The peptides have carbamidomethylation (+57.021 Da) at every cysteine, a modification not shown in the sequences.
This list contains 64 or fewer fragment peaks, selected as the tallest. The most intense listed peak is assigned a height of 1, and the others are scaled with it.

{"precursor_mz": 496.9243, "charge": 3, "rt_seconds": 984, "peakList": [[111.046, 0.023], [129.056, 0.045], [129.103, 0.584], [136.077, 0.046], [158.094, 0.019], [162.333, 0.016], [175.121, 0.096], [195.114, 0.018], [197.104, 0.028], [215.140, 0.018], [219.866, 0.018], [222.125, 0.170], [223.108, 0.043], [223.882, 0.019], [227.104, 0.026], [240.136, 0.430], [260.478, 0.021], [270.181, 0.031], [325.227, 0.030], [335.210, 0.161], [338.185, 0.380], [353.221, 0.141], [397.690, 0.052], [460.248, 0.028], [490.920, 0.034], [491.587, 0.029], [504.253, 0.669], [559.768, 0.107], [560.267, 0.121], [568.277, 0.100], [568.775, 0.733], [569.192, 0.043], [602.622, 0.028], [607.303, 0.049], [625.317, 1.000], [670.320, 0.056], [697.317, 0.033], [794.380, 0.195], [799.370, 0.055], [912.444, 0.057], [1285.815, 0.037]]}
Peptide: [Gln->pyro-Glu]-QKLEGRPETEYR 0.99
PTMs: cyclisation to pyroglutamate on the N-terminus; Error: +9.5 ppm; Share of listed intensity explained: 79%; Protein: HEPACAM family member 2 (HEPACAM2, A8MVW5); Observed mass: 1487.751 Da; Residues whose order the peaks leave open: Q1-K2, G5-R6, T9-E10
Matched peaks: immonium Y at 136.077, y1-17 at 158.094, y1 at 175.121, b2-18 at 222.125, b2-17 at 223.108, internal PE at 227.104, b2 at 240.136, a3 at 325.227, b3-18 at 335.210, y2 at 338.185, b3 at 353.221, y6(2+) at 397.690, parent-18(3+) at 490.920, y8(2+) at 504.253, y9-18(2+) at 559.768, y9-18(2+)+i at 560.267, y4 at 568.277, y9(2+) at 568.775, y10(2+) at 625.317, y5 at 697.317, y6 at 794.380

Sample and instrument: Sampled organism(s): Homo sapiens. Proteins were cut into peptides with trypsin. These are HCD spectra.